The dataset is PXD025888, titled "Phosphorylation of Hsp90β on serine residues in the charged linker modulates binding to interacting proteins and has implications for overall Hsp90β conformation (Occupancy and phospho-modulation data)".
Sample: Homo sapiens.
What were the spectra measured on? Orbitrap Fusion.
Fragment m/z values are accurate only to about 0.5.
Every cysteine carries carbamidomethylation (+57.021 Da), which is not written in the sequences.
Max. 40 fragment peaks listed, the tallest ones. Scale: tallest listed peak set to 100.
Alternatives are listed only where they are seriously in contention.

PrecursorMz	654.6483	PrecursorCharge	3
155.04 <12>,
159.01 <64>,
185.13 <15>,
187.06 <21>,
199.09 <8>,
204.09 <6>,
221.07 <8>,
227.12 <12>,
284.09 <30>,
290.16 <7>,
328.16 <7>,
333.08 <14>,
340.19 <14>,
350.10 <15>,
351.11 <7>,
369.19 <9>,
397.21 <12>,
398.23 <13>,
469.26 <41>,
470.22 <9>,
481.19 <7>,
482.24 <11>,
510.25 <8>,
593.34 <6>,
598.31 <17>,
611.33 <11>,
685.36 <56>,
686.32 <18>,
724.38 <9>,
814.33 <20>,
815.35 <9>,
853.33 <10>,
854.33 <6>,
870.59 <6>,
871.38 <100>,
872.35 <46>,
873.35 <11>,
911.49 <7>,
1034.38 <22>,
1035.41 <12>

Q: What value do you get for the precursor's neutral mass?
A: It comes to 1960.923 Da, via (m/z − 1.00728) × 3.

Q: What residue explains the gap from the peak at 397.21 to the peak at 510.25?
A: Observed 113.04, residue mass 113.08, matched to leucine or isoleucine (L/I).

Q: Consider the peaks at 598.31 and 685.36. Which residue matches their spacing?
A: The gap comes to 87.05. The residue that fits is serine (S), residue mass 87.03.

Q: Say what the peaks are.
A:
  185.13 y1
  398.23 y3
  469.26 y4
  598.31 y5
  685.36 y6
  814.33 y7
  871.38 y8
  155.04 b2
  397.21 b4
  510.25 b5
  611.33 b6
  593.34 b6-H2O
  369.19 a4
  482.24 a5
  284.09 b3 or y2
  159.01 imm. W
  470.22 y4 isotope
  686.32 y6 isotope
  815.35 y7 isotope
  872.35 y8 isotope

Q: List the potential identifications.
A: GPELLTM(+15.99)WFGESEANVR(+10.01) (95%)

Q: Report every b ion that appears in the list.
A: b2, b4, b5 and b6.

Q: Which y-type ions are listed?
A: y1, y3, y4, y5, y6, y7 and y8.